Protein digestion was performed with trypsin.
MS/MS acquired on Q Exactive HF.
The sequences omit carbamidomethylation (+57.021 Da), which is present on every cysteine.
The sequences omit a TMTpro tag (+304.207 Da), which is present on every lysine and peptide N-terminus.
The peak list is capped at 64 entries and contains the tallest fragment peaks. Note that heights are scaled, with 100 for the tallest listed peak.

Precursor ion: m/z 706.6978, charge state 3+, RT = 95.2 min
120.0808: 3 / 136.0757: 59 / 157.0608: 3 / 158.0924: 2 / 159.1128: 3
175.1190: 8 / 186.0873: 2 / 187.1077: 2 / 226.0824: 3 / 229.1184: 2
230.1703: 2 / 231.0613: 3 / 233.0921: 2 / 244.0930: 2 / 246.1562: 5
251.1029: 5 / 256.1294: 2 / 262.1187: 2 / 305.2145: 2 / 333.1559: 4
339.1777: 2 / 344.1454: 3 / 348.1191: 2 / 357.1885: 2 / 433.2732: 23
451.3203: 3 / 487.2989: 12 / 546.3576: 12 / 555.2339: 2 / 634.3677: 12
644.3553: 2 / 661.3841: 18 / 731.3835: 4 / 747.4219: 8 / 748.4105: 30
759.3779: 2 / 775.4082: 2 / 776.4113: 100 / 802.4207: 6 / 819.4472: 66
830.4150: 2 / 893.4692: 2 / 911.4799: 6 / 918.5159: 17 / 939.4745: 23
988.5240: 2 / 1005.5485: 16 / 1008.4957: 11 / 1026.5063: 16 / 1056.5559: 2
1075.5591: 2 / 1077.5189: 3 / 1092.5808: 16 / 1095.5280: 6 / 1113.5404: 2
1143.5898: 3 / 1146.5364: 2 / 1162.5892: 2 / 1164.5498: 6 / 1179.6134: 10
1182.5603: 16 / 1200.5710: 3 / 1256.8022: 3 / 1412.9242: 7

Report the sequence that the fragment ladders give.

From precursor m/z 706.6978 and charge 3+, the neutral mass comes to 2117.072 Da.

y series, C-terminal residue first, counted from water plus a proton (19.018):
y1 175.1190: +156.1012 = R
y2 246.1562: +71.0372 = A
y4 487.2989: +241.1427 = a gap consistent with L/I + Q
y5 634.3677: +147.0688 = F
y6 748.4105: +114.0428 = N
y7 819.4472: +71.0367 = A
y8 918.5159: +99.0687 = V
y9 1005.5485: +87.0326 = S
y10 1092.5808: +87.0323 = S
y11 1179.6134: +87.0326 = S
Last y -> MH+ (whole peptide): 938.47 = residues left unassigned

b series (read from the N-terminus; start 1.007, a proton):
b1 433.2732: +432.2659 = Q with the terminal +304.21
b2 546.3576: +113.0844 = L/I
b3 661.3841: +115.0265 = D
b4 776.4113: +115.0272 = D
b5 939.4745: +163.0632 = Y
b6 1026.5063: +87.0318 = S
b7 1113.5404: +87.0341 = S
b8 1200.5710: +87.0306 = S

Reading, N- to C-terminus: QLDDYSSSVANF{241.1427}AR (unresolved stretches are given as masses). Each L may be isoleucine.

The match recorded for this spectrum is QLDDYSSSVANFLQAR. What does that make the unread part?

- LQ: calculated 241.143, observed 241.1427
Peptide mass: 2117.071 Da (calculated).

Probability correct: 99%
Peaks accounted for:
mz,ion
120.0808,immonium F
136.0757,immonium Y
158.0924,y1-NH3+
159.1128,internal SV-CO
175.1190,y1+
186.0873,internal AN
187.1077,internal SV
229.1184,internal LD
231.0613,internal DD
233.0921,internal YS-H2O
246.1562,y2+
251.1029,internal YS
262.1187,internal NF
305.2145,intact tag
333.1559,internal ANF
344.1454,internal LDD
357.1885,y3-NH3+
433.2732,b1+
487.2989,y4+
546.3576,b2+
634.3677,y5+
644.3553,b3-NH3+
661.3841,b3+
731.3835,y6-NH3+
748.4105,y6+
759.3779,b4-NH3+
776.4113,b4+
802.4207,y7-NH3+
819.4472,y7+
911.4799,a5+
918.5159,y8+
939.4745,b5+
988.5240,y9-NH3+
1005.5485,y9+
1008.4957,b6-H2O+
1026.5063,b6+
1075.5591,y10-NH3+
1092.5808,y10+
1095.5280,b7-H2O+
1113.5404,b7+
1162.5892,y11-NH3+
1179.6134,y11+
1182.5603,b8-H2O+
1200.5710,b8+